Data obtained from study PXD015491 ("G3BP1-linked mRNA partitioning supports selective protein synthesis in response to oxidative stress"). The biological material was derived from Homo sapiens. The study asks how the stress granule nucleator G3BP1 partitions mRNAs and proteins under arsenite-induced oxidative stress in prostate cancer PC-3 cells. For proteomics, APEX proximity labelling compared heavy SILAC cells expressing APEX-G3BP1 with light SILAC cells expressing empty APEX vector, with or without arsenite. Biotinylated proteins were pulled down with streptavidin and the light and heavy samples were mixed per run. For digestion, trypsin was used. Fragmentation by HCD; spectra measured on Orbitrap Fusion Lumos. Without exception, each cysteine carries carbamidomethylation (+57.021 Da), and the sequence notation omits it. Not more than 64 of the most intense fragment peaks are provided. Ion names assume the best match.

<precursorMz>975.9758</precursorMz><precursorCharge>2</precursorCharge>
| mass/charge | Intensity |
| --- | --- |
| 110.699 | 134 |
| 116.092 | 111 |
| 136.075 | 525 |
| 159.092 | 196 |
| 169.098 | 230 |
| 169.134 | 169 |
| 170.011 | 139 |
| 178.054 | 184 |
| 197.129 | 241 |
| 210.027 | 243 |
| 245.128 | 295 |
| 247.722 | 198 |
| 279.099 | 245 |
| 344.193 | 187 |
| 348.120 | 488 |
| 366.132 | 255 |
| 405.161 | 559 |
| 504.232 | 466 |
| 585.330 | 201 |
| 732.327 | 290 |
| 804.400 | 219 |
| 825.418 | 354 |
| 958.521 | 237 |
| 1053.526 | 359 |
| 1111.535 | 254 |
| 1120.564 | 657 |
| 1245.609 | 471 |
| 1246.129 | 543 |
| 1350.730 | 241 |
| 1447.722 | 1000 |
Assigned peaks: 136.075 Y immonium; 169.134 a2; 197.129 b2; 344.193 b3; 405.161 internal PFC; 504.232 b4; 585.330 y5; 732.327 b6; 1120.564 y10; 1447.722 y13
Suggested sequence: VPFCPMVGSEVYSTEIK[+8.0142]
Conf.: highly likely
Mods: a heavy SILAC label on K17 | Error: +0.6 ppm | Explained intensity: 44% | Organism: Homo sapiens | Precursor neutral mass: 1949.937 Da